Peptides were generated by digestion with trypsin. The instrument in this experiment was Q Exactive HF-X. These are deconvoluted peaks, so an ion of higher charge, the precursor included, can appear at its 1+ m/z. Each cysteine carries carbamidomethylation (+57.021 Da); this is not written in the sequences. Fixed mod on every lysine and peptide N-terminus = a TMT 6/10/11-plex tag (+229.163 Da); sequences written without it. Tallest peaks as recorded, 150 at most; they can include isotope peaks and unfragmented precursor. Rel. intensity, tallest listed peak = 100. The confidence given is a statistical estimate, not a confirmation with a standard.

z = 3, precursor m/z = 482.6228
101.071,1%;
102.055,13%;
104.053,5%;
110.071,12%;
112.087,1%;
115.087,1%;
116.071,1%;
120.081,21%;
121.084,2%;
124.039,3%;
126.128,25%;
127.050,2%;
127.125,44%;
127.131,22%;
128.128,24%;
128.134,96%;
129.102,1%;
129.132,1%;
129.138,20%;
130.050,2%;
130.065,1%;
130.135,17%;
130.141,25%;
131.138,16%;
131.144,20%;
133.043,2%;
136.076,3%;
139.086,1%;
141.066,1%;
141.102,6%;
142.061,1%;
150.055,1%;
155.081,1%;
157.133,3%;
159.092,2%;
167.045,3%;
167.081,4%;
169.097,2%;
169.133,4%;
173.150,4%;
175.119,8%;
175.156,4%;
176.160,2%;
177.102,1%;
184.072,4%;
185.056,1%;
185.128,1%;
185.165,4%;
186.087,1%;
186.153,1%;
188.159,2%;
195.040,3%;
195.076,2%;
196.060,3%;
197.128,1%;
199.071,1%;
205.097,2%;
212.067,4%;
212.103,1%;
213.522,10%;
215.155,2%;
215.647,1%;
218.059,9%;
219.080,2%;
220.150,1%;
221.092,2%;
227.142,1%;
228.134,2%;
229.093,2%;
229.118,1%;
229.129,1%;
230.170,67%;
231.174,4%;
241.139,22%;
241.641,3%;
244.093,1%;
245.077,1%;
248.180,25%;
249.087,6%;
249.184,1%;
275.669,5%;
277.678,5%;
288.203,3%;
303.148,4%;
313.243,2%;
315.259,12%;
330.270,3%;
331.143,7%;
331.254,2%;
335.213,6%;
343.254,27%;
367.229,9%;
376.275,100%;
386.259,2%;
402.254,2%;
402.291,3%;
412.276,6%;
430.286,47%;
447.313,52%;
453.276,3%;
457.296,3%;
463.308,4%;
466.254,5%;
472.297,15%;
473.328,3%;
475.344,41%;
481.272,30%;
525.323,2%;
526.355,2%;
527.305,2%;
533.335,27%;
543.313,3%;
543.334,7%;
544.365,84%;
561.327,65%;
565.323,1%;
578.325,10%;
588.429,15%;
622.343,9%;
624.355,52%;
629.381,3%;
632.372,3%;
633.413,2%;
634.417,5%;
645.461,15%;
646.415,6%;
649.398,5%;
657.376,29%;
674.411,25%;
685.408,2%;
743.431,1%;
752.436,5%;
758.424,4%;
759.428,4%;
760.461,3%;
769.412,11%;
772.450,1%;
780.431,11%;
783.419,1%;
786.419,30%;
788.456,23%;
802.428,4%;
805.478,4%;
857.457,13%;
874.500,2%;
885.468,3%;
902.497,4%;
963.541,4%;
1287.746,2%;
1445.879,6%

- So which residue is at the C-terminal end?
  Lysine, written K.

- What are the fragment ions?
  * 376.275 = y1 +K
* 447.313 = y2 +A
* 544.365 = y3 +P
* 772.450 = y5 +NN
* 343.254 = b1 +I
* 430.286 = b2 +S
* 561.327 = b3 +M
* 674.411 = b4 +I
* 788.456 = b5 +N
* 902.497 = b6 +N
* 215.647 = y2-NH3++
* 526.355 = y3-H2O
* 412.276 = b2-H2O
* 543.313 = b3-H2O
* 885.468 = b6-NH3
* 315.259 = a1
* 402.291 = a2
* 533.335 = a3
* 646.415 = a4
* 760.461 = a5
* 874.500 = a6
* 141.102 = internal-PA-CO
* 169.097 = internal-PA
* 212.103 = internal-NP
* 219.080 = internal-SM
* 228.134 = internal-IN
* 229.093 = internal-NN
* 104.053 = immonium M
* 230.170 = intact tag
* 126.128 = tag reporter
* 127.125 = tag reporter
* 127.131 = tag reporter
* 128.128 = tag reporter
* 128.134 = tag reporter
* 129.132 = tag reporter
* 129.138 = tag reporter
* 130.135 = tag reporter
* 130.141 = tag reporter
* 131.138 = tag reporter
* 131.144 = tag reporter
* 231.174 = intact tag iso1

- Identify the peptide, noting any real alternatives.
  ISMINNPAK [99%]